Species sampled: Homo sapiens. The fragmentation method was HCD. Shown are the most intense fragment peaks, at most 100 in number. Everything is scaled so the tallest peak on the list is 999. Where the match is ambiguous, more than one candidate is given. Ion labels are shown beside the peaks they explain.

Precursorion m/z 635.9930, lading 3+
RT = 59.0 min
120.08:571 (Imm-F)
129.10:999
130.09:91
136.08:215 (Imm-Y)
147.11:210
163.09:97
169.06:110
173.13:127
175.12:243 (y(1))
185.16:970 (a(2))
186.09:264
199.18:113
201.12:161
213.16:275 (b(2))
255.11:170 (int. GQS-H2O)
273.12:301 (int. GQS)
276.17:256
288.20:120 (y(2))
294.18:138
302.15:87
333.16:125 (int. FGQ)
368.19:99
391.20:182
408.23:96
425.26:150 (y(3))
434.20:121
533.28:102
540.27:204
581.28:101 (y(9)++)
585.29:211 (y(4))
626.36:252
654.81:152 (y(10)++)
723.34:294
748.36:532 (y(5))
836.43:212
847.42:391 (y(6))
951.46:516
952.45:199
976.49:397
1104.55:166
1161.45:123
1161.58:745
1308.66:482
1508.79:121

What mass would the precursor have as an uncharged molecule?
1904.957 Da [(m/z − 1.00728) × 3].

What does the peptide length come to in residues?
Peptide length = 16 residues.

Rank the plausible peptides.
VIGQSLFGQEVYC(+57.02)HLR
Conf.: 0.99
Next best: n/a

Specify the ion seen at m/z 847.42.
The signal at m/z 847.42 corresponds to y(6), namely the last 6 residues (VYCHLR), charge 1+.

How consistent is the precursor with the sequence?
The error is +0.2 ppm relative to the theoretical m/z of 635.9928.